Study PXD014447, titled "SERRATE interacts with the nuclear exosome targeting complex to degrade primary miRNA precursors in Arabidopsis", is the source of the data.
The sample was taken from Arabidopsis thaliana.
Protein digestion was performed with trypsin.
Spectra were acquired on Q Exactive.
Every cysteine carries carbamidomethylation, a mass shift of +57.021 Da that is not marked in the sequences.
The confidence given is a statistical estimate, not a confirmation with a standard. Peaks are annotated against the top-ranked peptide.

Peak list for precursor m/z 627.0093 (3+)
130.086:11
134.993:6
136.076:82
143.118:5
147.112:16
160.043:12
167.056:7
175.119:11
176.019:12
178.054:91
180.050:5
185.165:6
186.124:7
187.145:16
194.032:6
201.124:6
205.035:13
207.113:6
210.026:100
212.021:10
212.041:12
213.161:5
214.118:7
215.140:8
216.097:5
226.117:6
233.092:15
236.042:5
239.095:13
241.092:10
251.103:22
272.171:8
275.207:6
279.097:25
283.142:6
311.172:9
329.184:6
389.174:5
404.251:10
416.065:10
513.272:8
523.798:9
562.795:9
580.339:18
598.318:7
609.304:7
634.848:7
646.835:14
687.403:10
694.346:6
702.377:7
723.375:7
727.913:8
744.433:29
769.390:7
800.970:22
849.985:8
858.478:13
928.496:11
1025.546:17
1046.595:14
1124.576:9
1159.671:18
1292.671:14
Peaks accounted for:
y1+	147.112
y2+	275.207
y3+	404.251
y6+	744.433
y9+	1046.595
y9++	523.798
y10+	1159.671
y10++	580.339
y12++	687.403
y14++	800.970
y15++	858.478
b2+	279.097
y1-NH3+	130.086
a2+	251.103
internal LNT-H2O	311.172
internal LNT	329.184
internal PKDEK	598.318
immonium Y	136.076
Top hit: YDLNTIISSKPKDEKK
Reliability: confident, 99%
Chemical formula: C83H139N21O28; Precursor mass error: -2.0 ppm; Explained intensity: 36%; Cleavages seen: 9 of 15; Measured neutral mass: 1878.006 Da